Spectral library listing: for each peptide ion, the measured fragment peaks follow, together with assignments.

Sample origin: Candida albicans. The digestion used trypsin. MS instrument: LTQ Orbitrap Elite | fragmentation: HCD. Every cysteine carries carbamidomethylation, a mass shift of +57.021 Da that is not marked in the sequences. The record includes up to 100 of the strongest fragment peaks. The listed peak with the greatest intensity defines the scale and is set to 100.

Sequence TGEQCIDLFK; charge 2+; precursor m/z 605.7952
BEGIN PEAKS
101.072 20% imm. Q
102.056 30% imm. E
105.067 5%
110.072 23%
113.072 4%
120.082 78% imm. F
129.067 10%
129.103 55% y1-18
130.051 5%
130.087 30% y1-17
131.082 19% a2
131.119 4%
132.081 5%
133.044 9% imm. C(cam)
136.077 36%
141.067 9% b2-18
143.119 5%
144.081 8%
147.077 5%
147.114 42% y1
157.135 6%
159.077 46% b2
159.092 9%
169.134 4%
171.093 5%
171.114 6%
175.121 20%
182.082 7%
183.150 4%
185.093 9%
185.129 17%
187.072 14%
187.145 5%
197.130 5%
199.182 9%
201.088 4%
201.124 10%
203.104 5%
209.105 8%
215.140 5%
216.099 6%
219.115 4%
225.100 5%
226.121 4%
226.156 9%
229.119 8%
233.166 14%
234.125 4%
240.099 9%
240.135 5%
242.152 4%
245.166 6%
246.128 5%
249.124 4%
254.151 13%
258.109 5%
261.161 5%
262.120 4%
270.109 6% b3-18
272.072 7%
274.124 5%
276.172 5% y2-18
288.119 10% b3
294.183 45% y2
298.178 5%
314.173 14%
315.132 5% GEQ internal
325.189 7%
389.150 15% CID internal
405.217 9%
407.269 11% y3
423.226 6%
453.235 5% y7-18^2
486.246 12%
494.266 5%
500.182 8%
502.238 4% CIDL internal
522.297 21% y4
585.316 8%
598.809 4%
607.814 100%
635.381 10% y5
698.402 6%
701.376 4%
778.355 6%
779.361 10%
795.411 20% y6
855.438 4%
877.533 7%
892.442 7%
906.446 11% y7-17
920.448 4%
923.467 8% y7
941.440 5%
955.421 9%
966.487 5%
967.488 5%
1006.532 4%
1097.545 5%
1109.535 5% y9
END PEAKS
Confidence in the match: 99%